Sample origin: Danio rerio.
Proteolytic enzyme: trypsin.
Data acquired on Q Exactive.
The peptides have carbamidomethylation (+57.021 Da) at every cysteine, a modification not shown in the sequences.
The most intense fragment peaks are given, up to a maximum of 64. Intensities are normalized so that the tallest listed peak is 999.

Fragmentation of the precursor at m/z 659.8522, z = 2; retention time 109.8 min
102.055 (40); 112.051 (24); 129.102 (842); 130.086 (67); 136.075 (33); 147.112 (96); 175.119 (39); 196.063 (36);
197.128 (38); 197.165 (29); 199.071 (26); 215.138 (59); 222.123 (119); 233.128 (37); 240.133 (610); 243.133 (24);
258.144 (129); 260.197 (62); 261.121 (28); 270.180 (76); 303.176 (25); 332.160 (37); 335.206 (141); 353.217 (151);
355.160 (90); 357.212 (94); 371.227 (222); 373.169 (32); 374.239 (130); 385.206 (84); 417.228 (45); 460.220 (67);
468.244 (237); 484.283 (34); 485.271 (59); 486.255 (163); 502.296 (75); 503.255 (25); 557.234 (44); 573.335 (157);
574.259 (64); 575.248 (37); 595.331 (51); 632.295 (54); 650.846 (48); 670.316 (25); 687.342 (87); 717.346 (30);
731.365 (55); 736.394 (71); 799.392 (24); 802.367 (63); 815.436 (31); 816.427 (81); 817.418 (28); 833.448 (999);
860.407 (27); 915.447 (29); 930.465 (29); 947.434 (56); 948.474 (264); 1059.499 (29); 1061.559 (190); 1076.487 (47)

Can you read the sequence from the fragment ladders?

At charge 2+, a precursor m/z of 659.8522 gives a neutral mass of 1317.690 Da.

Start at 19.018 (water plus a proton) and follow the y series from the C-terminus:
y1 147.112: +128.094 = K
y2 260.197: +113.085 = L/I
y3 374.239: +114.042 = N
y4 502.296: +128.057 = Q
y5 573.335: +71.039 = A
y6 736.394: +163.059 = Y
y7 833.448: +97.054 = P
y8 948.474: +115.026 = D
y9 1061.559: +113.085 = L/I
Step from the final y ion to the whole peptide (MH+): 257.14 = maybe E + K, or R + T; order not shown

Beginning at a proton (1.007), read the b ions from the N-terminus:
b2 258.144: +257.137 = maybe E + K, or R + T; order not shown
b3 371.227: +113.083 = L/I
b4 486.255: +115.028 = D
b? 1059.499: +573.244 = a gap of unknown composition
From the last b ion up to MH+ less water: 241.19 = maybe K + L/I; order not shown

Partial sequence: <257.137>LDPYAQNLK. Each L may be isoleucine.

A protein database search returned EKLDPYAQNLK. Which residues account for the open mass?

EK accounts for the 257.137 gap (calc. 257.138).
Its calculated mass is 1317.693 Da, and the precursor gives 1317.690.

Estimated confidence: very strong
Fragment ions: 102.055 is a1 | 129.102 is y1-H2O | 130.086 is y1-NH3 | 136.075 is Y immonium | 147.112 is y1 | 233.128 is int PY-CO | 240.133 is b2-H2O | 258.144 is b2 | 260.197 is y2 | 261.121 is int PY | 332.160 is int PYA | 353.217 is b3-H2O | 357.212 is y3-NH3 | 371.227 is b3 | 374.239 is y3 | 417.228 is y7++ | 460.220 is int PYAQ | 468.244 is b4-H2O | 484.283 is y4-H2O | 485.271 is y4-NH3 | 486.255 is b4 | 502.296 is y4 | 573.335 is y5 | 574.259 is int PYAQN | 595.331 is y10++ | 650.846 is precursor-H2O++ | 687.342 is int PYAQNL | 736.394 is y6 | 799.392 is b7-H2O | 816.427 is y7-NH3 | 833.448 is y7 | 930.465 is y8-H2O | 948.474 is y8 | 1059.499 is b9 | 1061.559 is y9